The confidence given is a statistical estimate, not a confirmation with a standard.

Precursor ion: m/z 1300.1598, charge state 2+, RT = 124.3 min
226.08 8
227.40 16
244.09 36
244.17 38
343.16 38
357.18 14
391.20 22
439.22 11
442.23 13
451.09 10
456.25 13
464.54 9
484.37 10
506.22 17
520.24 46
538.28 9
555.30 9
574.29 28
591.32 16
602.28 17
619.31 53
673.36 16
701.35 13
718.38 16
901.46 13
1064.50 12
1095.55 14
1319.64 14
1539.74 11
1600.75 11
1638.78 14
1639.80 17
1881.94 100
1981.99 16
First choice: YLNEVVPALTEQFNYSSVMAVPK 0.90
Modified residues: none; Backbone bonds with an ion: 7 of 22; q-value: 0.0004; Protein match: Large ribosomal subunit protein uL5 (rplE, Q04MM4); Protein positions: 9-31; Taxon: Streptococcus pneumoniae
Ions assigned: {"int. NE-H2O": 226.08, "int. NE": 244.09, "y2": 244.17, "int. NEV": 343.16, "int. LNE": 357.18, "b3": 391.20, "int. NEVV": 442.23, "int. LNEV": 456.25, "b4": 520.24, "a5": 591.32, "b5-NH3": 602.28, "b5": 619.31, "b6-NH3": 701.35, "b6": 718.38, "y10": 1095.55, "y14": 1600.75, "y17": 1881.94}

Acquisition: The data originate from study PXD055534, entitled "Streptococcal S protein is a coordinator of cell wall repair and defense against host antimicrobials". The sample originates from Streptococcus pneumoniae D39. Conditions of this sample: strain: D39; material: cell lysate; medium: C+Y medium; time: exponential phase (OD600 0.2); extract: GFP-Trap pull-down. Digestion was done with trypsin. Instrument: Orbitrap Exploris 480.